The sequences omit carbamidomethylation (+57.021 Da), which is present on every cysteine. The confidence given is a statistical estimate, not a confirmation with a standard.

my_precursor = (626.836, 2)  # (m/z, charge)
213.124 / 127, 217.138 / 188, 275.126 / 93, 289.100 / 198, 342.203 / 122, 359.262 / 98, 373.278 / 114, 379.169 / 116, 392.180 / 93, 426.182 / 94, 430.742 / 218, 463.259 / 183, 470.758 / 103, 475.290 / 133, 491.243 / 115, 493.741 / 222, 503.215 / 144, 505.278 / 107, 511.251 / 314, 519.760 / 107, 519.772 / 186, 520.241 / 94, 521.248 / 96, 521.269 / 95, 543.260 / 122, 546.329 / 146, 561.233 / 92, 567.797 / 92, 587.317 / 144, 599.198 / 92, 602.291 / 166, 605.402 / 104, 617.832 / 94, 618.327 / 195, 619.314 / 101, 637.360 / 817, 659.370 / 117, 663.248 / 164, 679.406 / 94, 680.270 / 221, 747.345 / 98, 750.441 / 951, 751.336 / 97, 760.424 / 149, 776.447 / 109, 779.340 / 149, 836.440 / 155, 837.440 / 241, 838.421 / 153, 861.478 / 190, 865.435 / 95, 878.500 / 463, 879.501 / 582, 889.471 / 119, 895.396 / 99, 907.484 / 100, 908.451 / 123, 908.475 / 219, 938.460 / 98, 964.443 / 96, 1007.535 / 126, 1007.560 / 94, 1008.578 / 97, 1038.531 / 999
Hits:
1. TLCQLYDVLK | almost certain, 99%
Formula: C56H93N13O17S; Bonds covered: 5 of 9; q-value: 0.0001; Neutral mass: 1251.657 Da; Order taken from the database: T1-L2, Y6-D7, V8-K10
Ions assigned:
359.262  y(3)
392.180  int LYD
430.742  y(7)-18^2
511.251  y(8)-17^2
519.772  y(8)^2
520.241  int QLYD
567.797  y(9)-17^2
617.832  p-18^2
618.327  p-17^2
637.360  y(5)
750.441  y(6)
861.478  y(7)-17
878.500  y(7)
1038.531  y(8)

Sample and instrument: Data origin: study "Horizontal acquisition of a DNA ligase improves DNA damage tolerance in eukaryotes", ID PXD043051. The sample was prepared from Adineta vaga. Experimental condition: material: whole animal soluble protein extract. Proteins were proteolysed with trypsin. Mass spectrometer: timsTOF Pro.